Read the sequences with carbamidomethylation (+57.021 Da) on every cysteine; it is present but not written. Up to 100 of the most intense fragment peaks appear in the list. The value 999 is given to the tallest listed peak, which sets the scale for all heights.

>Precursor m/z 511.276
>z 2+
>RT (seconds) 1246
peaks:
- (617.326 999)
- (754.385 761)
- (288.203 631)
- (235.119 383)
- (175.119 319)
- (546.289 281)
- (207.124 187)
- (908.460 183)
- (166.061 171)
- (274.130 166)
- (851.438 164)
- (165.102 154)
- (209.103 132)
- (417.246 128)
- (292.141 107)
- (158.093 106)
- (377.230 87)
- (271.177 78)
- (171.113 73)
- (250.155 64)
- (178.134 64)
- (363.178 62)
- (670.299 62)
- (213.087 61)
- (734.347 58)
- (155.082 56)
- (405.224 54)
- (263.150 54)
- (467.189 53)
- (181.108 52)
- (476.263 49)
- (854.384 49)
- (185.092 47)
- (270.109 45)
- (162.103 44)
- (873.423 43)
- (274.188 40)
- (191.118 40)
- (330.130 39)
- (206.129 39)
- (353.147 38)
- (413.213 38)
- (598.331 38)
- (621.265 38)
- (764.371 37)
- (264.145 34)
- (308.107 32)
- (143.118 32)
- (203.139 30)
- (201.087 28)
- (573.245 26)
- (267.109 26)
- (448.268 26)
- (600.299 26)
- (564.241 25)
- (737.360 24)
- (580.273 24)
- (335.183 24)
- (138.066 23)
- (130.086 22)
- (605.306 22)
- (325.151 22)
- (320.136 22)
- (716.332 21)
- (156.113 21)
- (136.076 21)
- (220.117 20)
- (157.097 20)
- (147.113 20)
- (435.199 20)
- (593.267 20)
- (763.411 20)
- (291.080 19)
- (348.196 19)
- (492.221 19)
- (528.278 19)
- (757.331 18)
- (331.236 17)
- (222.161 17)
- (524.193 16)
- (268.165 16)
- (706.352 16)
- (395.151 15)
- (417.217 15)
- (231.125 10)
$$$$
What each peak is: 175.119 (y1); 288.203 (y2); 417.246 (y3); 546.289 (y4); 617.326 (y5); 754.385 (y6); 851.438 (y7); 908.460 (y8); 171.113 (b2); 268.165 (b3); 405.224 (b4); 476.263 (b5); 605.306 (b6); 734.347 (b7); 158.093 (y1-NH3); 271.177 (y2-NH3); 528.278 (y4-H2O); 600.299 (y5-NH3); 737.360 (y6-NH3); 417.217 (y7-H2O^2); 250.155 (b3-H2O); 716.332 (b7-H2O); 143.118 (a2); 377.230 (a4); 448.268 (a5); 706.352 (a7); 155.082 (internal GP); 181.108 (internal HA-CO); 201.087 (internal AE); 207.124 (internal PH-CO); 209.103 (internal HA); 235.119 (internal PH); 292.141 (internal GPH); 330.130 (internal AEE); 363.178 (internal GPHA); 435.199 (internal PHAE); 467.189 (internal HAEE); 564.241 (internal PHAEE)
Peptide call: LGPHAEELR - almost certain
Mods: none
Chemical formula: C44H72N14O14
Calculated mass: 1020.5352 Da
Matched intensity: 75%
Cleavages seen: 8 of 8
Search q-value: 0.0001
From protein: Apolipoprotein A-IV (APOA4, F6RZ27)
Measured neutral mass: 1020.537 Da

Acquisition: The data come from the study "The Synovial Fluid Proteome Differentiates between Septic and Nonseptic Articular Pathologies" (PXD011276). The sample was obtained from Equus caballus. Sample details: material: synovial fluid; health: healthy; collection: post mortem, abattoir; extract: ProteoMiner low-abundance protein enrichment, on-bead tryptic digest. Cleaved with trypsin. Instrument: Q Exactive.